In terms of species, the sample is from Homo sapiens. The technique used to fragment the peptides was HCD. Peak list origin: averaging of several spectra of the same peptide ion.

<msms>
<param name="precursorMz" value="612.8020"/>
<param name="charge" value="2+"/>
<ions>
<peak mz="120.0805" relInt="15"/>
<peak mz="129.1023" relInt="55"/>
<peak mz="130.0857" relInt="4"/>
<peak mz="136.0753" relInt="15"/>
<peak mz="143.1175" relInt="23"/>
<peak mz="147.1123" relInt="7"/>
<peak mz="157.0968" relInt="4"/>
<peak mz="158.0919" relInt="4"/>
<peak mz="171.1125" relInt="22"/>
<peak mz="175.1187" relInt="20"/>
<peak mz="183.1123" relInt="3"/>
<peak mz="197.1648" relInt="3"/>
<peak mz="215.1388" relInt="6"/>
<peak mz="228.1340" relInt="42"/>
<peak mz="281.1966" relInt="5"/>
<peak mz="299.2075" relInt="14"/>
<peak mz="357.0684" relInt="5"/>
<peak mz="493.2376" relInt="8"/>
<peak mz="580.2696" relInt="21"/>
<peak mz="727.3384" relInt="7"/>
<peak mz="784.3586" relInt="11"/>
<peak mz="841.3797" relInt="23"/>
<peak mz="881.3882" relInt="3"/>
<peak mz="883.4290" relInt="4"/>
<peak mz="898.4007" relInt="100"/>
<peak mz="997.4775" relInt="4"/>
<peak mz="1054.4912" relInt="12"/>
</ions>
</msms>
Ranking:
1. GLGVGGGFSSSSGR [0.99]
Calculated mass: 1223.5895 Da
Intensity explained: 84%
Backbone bonds with an ion: 9 of 13
Residues the ladder does not order: G1-L2, S10-G13
Fragment ions:
* 898.40 = y10
* 129.10 = internal GV-CO
* 228.13 = b3
* 143.12 = a2
* 841.38 = y9
* 171.11 = b2
* 580.27 = y6
* 175.12 = y1
* 120.08 = Imm-F
* 1054.49 = y12
* 784.36 = y8
* 493.24 = y5
* 727.34 = y7
* 157.10 = internal GV
* 158.09 = y1-NH3
* 997.48 = y11